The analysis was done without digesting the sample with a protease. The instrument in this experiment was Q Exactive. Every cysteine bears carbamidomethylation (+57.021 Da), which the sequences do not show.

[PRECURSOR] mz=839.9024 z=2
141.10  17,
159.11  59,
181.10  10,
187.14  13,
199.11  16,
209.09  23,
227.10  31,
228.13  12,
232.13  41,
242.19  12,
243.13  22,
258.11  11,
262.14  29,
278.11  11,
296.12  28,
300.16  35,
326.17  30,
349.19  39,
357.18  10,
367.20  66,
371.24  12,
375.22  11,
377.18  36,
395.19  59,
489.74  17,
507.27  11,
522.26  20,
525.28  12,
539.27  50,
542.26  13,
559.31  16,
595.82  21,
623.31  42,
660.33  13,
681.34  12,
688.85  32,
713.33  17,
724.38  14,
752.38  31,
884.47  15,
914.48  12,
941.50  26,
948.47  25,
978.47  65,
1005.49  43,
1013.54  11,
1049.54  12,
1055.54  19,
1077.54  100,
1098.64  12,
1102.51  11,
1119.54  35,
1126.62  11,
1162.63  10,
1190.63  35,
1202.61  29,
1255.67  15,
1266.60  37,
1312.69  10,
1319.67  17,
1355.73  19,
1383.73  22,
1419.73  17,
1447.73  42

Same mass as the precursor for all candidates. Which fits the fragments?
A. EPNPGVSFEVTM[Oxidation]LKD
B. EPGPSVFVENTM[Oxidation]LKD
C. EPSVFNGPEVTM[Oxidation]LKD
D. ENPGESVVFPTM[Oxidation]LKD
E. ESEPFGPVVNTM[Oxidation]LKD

Selected: C, EPSVFNGPEVTM[Oxidation]LKD.

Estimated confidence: 99%
Interpreted peaks: 395.19 = b4-H2O, 1005.49 = y9, 623.31 = y5, 1266.60 = y11, 1119.54 = y10, 227.10 = b2, 326.17 = internal PEV, 1202.61 = y11-CH4SO, 262.14 = y2, 296.12 = b3-H2O, 941.50 = y9-CH4SO, 948.47 = y8, 209.09 = b2-H2O, 522.26 = y4, 1055.54 = y10-CH4SO, 713.33 = b7-H2O, 199.11 = a2, 559.31 = y5-CH4SO, 884.47 = y8-CH4SO, 542.26 = b5-H2O, 1102.51 = y10-NH3, 375.22 = y3